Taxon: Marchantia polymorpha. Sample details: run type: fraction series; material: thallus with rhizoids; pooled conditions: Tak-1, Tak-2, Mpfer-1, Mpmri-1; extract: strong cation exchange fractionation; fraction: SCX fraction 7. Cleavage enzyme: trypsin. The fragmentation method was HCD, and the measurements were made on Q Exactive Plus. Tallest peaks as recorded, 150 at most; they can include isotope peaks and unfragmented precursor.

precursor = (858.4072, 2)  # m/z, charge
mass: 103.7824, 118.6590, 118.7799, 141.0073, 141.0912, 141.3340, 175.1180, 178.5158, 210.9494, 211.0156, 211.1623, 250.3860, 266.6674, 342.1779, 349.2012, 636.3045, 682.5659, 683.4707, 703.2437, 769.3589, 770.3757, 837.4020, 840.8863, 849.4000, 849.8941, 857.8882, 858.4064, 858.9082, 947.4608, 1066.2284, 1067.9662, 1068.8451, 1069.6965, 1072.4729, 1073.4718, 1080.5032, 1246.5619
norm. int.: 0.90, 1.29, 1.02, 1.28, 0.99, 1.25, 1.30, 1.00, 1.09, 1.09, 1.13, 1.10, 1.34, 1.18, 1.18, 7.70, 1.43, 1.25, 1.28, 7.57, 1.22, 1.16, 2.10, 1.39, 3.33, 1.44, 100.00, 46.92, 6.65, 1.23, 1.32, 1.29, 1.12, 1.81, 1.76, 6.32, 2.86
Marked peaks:
y1	175.12
y3-NH3	342.18
y5	636.30
b8	769.36
p-H2O^2	849.40
p-NH3^2	849.89
p^2	858.41
p^2+i	858.91
y8	947.46
b11	1080.50
y11	1246.56
Rank 1: AQGGRPSDVPDNYPSR
Conf.: 0.90
Not ruled out: none close
Theoretical neutral mass: 1714.8023 Da; Precursor error: -1.4 ppm; Matched intensity: 85%; Bond coverage: 4 of 15; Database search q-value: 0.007; Order taken from the database: A1-R5, P6-D8, V9-D11, N12-S15